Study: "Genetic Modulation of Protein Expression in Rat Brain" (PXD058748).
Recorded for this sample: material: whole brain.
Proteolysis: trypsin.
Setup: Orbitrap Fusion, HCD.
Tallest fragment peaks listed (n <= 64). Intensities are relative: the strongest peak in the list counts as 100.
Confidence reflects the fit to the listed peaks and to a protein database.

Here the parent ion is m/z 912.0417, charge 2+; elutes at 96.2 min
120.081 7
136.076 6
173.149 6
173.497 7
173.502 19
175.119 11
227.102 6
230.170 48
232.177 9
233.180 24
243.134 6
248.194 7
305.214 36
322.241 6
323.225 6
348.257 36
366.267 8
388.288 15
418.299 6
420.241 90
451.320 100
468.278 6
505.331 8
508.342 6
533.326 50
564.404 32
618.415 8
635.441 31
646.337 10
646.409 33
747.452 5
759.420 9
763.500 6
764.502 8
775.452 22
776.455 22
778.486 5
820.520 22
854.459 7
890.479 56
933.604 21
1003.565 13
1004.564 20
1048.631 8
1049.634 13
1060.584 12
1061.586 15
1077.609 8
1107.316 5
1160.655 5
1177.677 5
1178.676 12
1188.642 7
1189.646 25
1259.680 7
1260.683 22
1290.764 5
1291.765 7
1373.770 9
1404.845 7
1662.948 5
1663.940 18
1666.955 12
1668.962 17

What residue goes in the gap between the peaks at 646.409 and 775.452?
Observed difference: 129.043. Matching residue: glutamate (E). Residue mass: 129.043.

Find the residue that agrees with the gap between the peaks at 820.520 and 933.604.
A residue mass of 113.084, that of leucine or isoleucine (L/I), matches the observed gap of 113.084.

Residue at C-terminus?
Lysine, symbol K.

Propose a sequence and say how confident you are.
- (tmtpro)-DLLEDLGQALK(tmtpro) - 99%

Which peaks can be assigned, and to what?
451.320 [y1], 564.404 [y2], 635.441 [y3], 763.500 [y4], 820.520 [y5], 933.604 [y6], 1048.631 [y7], 1177.677 [y8], 1290.764 [y9], 420.241 [b1], 533.326 [b2], 646.409 [b3], 775.452 [b4], 890.479 [b5], 1003.565 [b6], 1060.584 [b7], 1188.642 [b8], 1259.680 [b9], 1160.655 [y8-NH3], 505.331 [a2], 618.415 [a3], 747.452 [a4], 243.134 [int LE], 305.214 [intact tag], 776.455 [b4 M+1], 1061.586 [b7 M+1], 1291.765 [y9 M+1]

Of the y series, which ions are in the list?
y1, y2, y3, y4, y5, y6, y7, y8 and y9.

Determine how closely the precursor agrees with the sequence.
Against the calculated m/z of 912.0421, the error is -0.5 ppm.

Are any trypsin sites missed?
It has none.